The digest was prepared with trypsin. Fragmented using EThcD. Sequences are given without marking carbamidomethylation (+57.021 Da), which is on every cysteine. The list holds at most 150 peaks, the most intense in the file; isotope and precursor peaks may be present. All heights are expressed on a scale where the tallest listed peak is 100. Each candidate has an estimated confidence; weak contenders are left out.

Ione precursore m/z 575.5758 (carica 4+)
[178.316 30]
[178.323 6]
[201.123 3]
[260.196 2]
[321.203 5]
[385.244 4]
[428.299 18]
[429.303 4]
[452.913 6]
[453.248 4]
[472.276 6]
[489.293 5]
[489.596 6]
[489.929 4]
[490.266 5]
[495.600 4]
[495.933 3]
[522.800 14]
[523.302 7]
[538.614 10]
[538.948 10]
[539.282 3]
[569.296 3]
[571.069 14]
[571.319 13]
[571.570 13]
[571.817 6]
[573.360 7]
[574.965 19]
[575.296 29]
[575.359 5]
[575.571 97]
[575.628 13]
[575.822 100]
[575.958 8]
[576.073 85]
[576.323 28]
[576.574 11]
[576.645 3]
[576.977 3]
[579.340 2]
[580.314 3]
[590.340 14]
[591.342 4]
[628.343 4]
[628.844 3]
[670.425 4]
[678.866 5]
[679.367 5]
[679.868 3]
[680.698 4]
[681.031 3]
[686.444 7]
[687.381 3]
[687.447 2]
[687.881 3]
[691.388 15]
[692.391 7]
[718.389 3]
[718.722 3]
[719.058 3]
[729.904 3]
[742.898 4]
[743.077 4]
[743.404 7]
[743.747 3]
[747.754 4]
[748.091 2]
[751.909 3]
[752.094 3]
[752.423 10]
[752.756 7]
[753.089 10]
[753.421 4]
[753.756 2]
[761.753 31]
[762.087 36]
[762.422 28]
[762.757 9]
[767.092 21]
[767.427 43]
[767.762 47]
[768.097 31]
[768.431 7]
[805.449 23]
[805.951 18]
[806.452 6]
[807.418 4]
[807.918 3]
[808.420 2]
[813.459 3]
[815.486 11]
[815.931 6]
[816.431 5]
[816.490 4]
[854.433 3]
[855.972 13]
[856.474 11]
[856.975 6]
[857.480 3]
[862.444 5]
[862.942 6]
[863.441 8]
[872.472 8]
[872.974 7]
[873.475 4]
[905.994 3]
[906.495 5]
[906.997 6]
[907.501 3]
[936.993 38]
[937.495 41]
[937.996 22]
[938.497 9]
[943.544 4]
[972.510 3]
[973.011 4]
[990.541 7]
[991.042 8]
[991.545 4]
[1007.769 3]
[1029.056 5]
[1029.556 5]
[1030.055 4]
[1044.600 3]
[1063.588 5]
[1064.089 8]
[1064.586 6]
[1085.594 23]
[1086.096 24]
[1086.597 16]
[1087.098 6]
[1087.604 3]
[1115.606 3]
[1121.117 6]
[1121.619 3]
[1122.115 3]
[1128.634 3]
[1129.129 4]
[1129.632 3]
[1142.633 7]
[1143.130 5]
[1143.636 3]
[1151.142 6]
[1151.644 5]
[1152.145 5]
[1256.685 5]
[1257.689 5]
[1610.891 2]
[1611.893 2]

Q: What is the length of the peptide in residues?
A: The peptide is 20 residues long.

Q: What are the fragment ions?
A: {"260.196": "y2 +LK", "573.360": "y5 +EAL", "686.444": "y6 +I", "815.486": "y7 +E", "943.544": "y8 +Q", "472.276": "y8^2", "1044.600": "y9 +T", "522.800": "y9^2", "579.340": "y10^2 +L", "813.459": "y14^2", "428.299": "z4", "670.425": "z6 +IE", "1256.685": "z11", "805.449": "z14^2 +KPQ", "855.972": "z15^2 +T", "906.495": "z16^2 +T", "990.541": "z18^2 +AP", "628.343": "b11^2", "678.866": "b12^2 +T", "452.913": "b12^3", "742.898": "b13^2 +Q", "495.600": "b13^3", "807.418": "b14^2 +E", "538.614": "b14^3", "680.698": "b18^3", "718.389": "b19^3 +L", "321.203": "c2 +RF", "489.293": "c4 +AP", "590.340": "c5 +T", "691.388": "c6 +T", "580.314": "c10^2", "687.381": "c12^2 +LT", "815.931": "c14^2 +QE", "872.472": "c15^2 +I", "936.993": "c16^2 +E", "972.510": "c17^2 +A", "1029.056": "c18^2 +L", "1085.594": "c19^2 +L", "905.994": "y16-NH3^2", "1257.689": "z11+H", "1610.891": "z14+H", "571.069": "parent-H2O^4", "571.319": "parent-NH3^4", "575.571": "parent^4", "767.092": "parent^3", "429.303": "z4 M+1", "453.248": "b12^3 M+1", "495.933": "b13^3 M+1", "523.302": "y9^2 M+1", "538.948": "b14^3 M+1", "539.282": "b14^3 M+2", "571.570": "parent-NH3^4 M+1", "571.817": "parent-NH3^4 M+2", "575.822": "parent^4 M+1", "576.073": "parent^4 M+2", "576.323": "parent^4 M+3", "591.342": "c5 M+1", "628.844": "b11^2 M+1", "679.367": "b12^2 M+1", "679.868": "b12^2 M+2", "681.031": "b18^3 M+1", "687.447": "y6 M+1", "687.881": "c12^2 M+1", "692.391": "c6 M+1", "718.722": "b19^3 M+1", "719.058": "b19^3 M+2", "743.404": "b13^2 M+1", "767.427": "parent^3 M+1", "767.762": "parent^3 M+2", "768.097": "parent^3 M+3", "805.951": "z14^2 M+1", "806.452": "z14^2 M+2", "807.918": "b14^2 M+1", "808.420": "b14^2 M+2", "816.431": "c14^2 M+1", "816.490": "y7 M+1", "856.474": "z15^2 M+1", "856.975": "z15^2 M+2", "857.480": "z15^2 M+3", "872.974": "c15^2 M+1", "873.475": "c15^2 M+2", "906.997": "z16^2 M+1", "907.501": "z16^2 M+2", "937.495": "c16^2 M+1", "937.996": "c16^2 M+2", "938.497": "c16^2 M+3", "973.011": "c17^2 M+1", "991.042": "z18^2 M+1", "991.545": "z18^2 M+2", "1029.556": "c18^2 M+1", "1030.055": "c18^2 M+2", "1086.096": "c19^2 M+1", "1086.597": "c19^2 M+2", "1087.098": "c19^2 M+3", "1611.893": "z14+H M+1"}

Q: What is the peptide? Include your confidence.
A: RFAPTTKPQDLTQEIEALLK
Confidence in the match: 0.90

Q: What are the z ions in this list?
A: z4, z6, z11, z14, z15, z16 and z18.

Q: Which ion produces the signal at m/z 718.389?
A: m/z 718.389 = b19^3; the first 19 residues (RFAPTTKPQDLTQEIEALL), charge 3+.

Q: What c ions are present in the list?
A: c2, c4, c5, c6, c10, c12, c14, c15, c16, c17, c18 and c19.